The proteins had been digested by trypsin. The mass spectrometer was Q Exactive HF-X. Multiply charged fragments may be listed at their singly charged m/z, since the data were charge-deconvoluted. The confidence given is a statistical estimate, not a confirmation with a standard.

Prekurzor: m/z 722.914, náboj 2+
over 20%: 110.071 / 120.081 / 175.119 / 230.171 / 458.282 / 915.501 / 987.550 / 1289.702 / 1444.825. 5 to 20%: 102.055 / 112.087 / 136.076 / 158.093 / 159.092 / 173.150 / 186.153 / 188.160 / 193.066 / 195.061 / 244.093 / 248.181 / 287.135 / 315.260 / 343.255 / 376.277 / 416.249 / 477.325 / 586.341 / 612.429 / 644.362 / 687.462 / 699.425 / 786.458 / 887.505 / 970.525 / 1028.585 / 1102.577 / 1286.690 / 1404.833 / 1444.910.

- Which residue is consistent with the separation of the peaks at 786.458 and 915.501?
  The observed gap, 129.043, agrees with the residue mass of glutamate (E), 129.043.

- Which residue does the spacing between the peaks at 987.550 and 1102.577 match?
  The step is 115.027; aspartate (D) has residue mass 115.027 and matches it.

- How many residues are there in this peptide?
  10 residues.

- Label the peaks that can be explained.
  175.119 = y1 +R, 987.550 = y8, 1102.577 = y9 +D, 343.255 = b1 +(tmt)-L, 458.282 = b2 +D, 586.341 = b3 +Q, 699.425 = b4 +L, 786.458 = b5 +S, 915.501 = b6 +E, 1028.585 = b7 +I, 158.093 = y1-NH3, 287.135 = y2-NH3, 970.525 = y8-NH3, 315.260 = a1, 887.505 = a6, 1444.825 = precursor, 102.055 = imm E, 112.087 = imm R-NH3, 230.171 = intact tag

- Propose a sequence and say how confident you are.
  #1 (tmt)-LDQLSEIIER, 98%

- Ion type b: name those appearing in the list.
  b1, b2, b3, b4, b5, b6 and b7.

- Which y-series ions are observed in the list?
  y1, y8 and y9.

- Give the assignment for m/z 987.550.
  At m/z 987.550: y8, corresponding to the last 8 residues (QLSEIIER), charge 1+.